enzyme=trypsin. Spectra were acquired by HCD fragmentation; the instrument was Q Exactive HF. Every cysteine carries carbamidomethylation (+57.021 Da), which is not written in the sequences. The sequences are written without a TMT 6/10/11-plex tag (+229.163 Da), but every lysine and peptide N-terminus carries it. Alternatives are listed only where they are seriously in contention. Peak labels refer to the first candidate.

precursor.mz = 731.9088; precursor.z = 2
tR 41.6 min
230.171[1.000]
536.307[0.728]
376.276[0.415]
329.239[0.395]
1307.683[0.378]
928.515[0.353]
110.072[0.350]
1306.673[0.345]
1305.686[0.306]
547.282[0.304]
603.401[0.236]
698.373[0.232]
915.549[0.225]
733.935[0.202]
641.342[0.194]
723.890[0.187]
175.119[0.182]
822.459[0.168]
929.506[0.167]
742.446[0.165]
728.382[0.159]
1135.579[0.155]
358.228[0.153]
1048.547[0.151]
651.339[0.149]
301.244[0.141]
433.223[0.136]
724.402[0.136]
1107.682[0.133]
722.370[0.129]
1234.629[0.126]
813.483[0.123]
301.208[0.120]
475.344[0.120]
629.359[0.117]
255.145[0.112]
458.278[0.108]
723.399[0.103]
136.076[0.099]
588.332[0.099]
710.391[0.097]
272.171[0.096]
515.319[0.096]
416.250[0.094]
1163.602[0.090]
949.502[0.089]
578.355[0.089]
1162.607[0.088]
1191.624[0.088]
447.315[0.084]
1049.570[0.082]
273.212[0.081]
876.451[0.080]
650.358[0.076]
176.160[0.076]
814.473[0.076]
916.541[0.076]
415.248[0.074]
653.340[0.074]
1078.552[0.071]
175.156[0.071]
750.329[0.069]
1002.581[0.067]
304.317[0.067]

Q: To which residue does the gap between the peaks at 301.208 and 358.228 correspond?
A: Gap 57.020: glycine (G), residue mass 57.021.

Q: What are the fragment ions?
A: y1 +R (175.119); y2 +P (272.171); y7 (822.459); y9 +PE (1048.547); y11 +GG (1162.607); b1 +A (301.208); b2 +G (358.228); b3 +G (415.248); b5 +PE (641.342); b6 +G (698.373); b9 +PPW (1078.552); b10 +L (1191.624); y2-NH3 (255.145); a1 (273.212); precursor-NH3^2 (723.399); tag ion (230.171); y11+i (1163.602)

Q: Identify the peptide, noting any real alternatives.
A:
1. AGGPEGPPWLPR: almost certain, 99%